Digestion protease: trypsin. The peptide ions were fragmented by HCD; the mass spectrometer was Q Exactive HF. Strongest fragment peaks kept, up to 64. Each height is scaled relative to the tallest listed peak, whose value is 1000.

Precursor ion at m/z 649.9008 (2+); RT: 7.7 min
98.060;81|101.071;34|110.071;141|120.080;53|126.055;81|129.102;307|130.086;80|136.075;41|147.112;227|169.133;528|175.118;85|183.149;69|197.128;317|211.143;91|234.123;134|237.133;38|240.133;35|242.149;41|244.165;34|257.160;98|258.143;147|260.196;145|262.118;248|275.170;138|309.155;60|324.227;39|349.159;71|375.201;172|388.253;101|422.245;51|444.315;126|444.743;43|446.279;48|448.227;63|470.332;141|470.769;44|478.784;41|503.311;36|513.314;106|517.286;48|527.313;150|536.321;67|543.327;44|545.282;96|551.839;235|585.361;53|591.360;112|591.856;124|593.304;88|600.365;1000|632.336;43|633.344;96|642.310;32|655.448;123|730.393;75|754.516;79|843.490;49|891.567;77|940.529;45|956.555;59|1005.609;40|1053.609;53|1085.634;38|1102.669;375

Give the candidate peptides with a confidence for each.
VPPNHVGKPLLK
Certainty: 0.99
Lower-ranked matches: none

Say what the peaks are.
147.11  y1 +K
260.20  y2 +L
470.33  y4 +PL
655.45  y6 +GK
754.52  y7 +V
891.57  y8 +H
1005.61  y9 +N
503.31  y9 2+
1102.67  y10 +P
551.84  y10 2+
600.37  y11 2+ +P
197.13  b2 +VP
545.28  b5 +PNH
129.10  y1-H2O
130.09  y1-NH3
1085.63  y10-NH3
543.33  y10-NH3 2+
591.86  y11-NH3 2+
169.13  a2
517.29  a5
183.15  int(PL-CO)
211.14  int(PL)
237.13  int(HV)
309.16  int(PPN)
324.23  int(PLL)
349.16  int(PNH)
448.23  int(PNHV)
633.34  int(PNHVGK)
110.07  imm H

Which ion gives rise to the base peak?
m/z 600.365 is due to y11 2+, that is, the last 11 residues (PPNHVGKPLLK), charge 2+.

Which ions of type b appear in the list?
b2 and b5.

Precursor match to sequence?
From the calculated m/z, 649.9008, an error of 0.0 ppm follows.

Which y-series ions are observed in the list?
y1, y2, y4, y6, y7, y8, y9, y10 and y11.